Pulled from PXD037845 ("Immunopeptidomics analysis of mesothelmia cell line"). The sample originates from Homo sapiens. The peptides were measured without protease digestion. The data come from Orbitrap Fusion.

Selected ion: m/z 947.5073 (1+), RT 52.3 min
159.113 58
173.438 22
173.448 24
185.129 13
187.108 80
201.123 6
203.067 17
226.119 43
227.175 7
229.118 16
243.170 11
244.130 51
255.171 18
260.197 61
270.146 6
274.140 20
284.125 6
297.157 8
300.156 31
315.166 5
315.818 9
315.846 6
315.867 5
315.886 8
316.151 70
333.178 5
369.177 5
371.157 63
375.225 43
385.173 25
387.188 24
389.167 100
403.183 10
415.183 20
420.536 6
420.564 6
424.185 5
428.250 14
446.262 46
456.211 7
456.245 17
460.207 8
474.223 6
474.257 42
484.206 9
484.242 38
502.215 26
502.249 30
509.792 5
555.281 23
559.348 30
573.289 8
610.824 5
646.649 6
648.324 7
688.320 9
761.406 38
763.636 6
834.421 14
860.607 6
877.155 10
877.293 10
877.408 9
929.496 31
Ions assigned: 389.167 [b4], 187.108 [b2], 316.151 [internal SDL], 371.157 [b4-H2O], 260.197 [y2], 159.113 [a2], 244.130 [internal DK], 446.262 [y4], 375.225 [y3], 474.257 [a5], 484.242 [b5-H2O], 761.406 [y7], 300.156 [internal DLA], 929.496 [parent-H2O], 502.249 [b5], 559.348 [y5], 387.188 [internal SDLA], 555.281 [b6-H2O], 415.183 [internal DLAD], 274.140 [b3], 203.067 [internal SD], 229.118 [internal DL], 428.250 [y4-H2O], 185.129 [internal LA], 688.320 [b7], 573.289 [b6], 201.123 [internal DL-CO], 315.166 [internal ADK]
Match: SVSDLADKL (near certain, 99%)
Mods: none
Molecular formula: C40H70N10O16
Theoretical neutral mass: 946.4971 Da
Explained intensity: 72%
Cleavages seen: 6 of 8
Protein match: MICOS complex subunit MIC60 (IMMT, Q16891)
Residues: 388-396
Taxon: Homo sapiens
Neutral mass: 946.500 Da